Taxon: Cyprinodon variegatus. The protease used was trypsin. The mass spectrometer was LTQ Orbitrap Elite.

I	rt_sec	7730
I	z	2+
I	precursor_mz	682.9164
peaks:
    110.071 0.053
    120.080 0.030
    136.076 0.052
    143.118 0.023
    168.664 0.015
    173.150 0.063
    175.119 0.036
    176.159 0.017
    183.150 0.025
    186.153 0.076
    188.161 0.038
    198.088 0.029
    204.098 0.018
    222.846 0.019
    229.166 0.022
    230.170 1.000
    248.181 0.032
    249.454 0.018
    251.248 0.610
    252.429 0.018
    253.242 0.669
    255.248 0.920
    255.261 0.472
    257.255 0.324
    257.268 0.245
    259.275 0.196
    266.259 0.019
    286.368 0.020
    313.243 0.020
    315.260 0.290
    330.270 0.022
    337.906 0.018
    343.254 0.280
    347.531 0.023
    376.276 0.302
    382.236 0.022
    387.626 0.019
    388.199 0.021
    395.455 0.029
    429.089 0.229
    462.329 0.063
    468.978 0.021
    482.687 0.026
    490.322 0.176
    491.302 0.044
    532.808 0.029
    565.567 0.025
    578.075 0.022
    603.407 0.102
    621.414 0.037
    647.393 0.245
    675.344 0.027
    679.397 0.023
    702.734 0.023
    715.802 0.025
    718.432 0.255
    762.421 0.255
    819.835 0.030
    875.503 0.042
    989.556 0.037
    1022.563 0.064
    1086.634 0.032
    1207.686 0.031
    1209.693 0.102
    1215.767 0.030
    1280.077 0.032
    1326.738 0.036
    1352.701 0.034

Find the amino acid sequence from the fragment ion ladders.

Converting the precursor at m/z 682.9164 (2+) to neutral mass gives 1363.818 Da.

Beginning at water plus a proton (19.018), read the y ions from the C-terminus:
y1 376.276: +357.258 = K(+229.16)
y2 491.302: +115.026 = D
y(n) 647.393: +156.091 = perhaps R, or G + V (order unknown)
y(n) 762.421: +115.028 = D
y(n) 875.503: +113.082 = L/I
y(n) 1022.563: +147.060 = F
Beyond the last y ion, up to the whole peptide (MH+): 342.26 = L/I with the terminal +229.16

In the b series, reading runs from the N-terminus and begins at a proton (1.007):
b1 343.254: +342.247 = L/I with the terminal +229.16
b2 490.322: +147.068 = F
b3 603.407: +113.085 = L/I
b4 718.432: +115.025 = D
b(n) 989.556: +271.124 = perhaps D + R (order unknown)
Mass difference, last b ion to MH+ minus H2O: 357.26 = K(+229.16)

What the steps support is [+229.1629]-LFLD<gap 156.091>DK[+229.1629]; they leave the rest open. Leu and Ile weigh the same, so both are written L.

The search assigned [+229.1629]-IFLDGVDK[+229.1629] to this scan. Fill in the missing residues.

156.091 = GV (calculated 156.090)
The whole peptide comes to 1363.812 Da, against 1363.818 measured.

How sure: 99%
Assigned peaks:
m/z 230.170: tag ion
m/z 376.276: y1
m/z 315.260: a1
m/z 343.254: b1
m/z 718.432: b4
m/z 762.421: y5
m/z 647.393: y4
m/z 490.322: b2
m/z 603.407: b3
m/z 1022.563: y7
m/z 462.329: a2
m/z 491.302: y2
m/z 875.503: y6
m/z 989.556: b7
m/z 120.080: imm(F)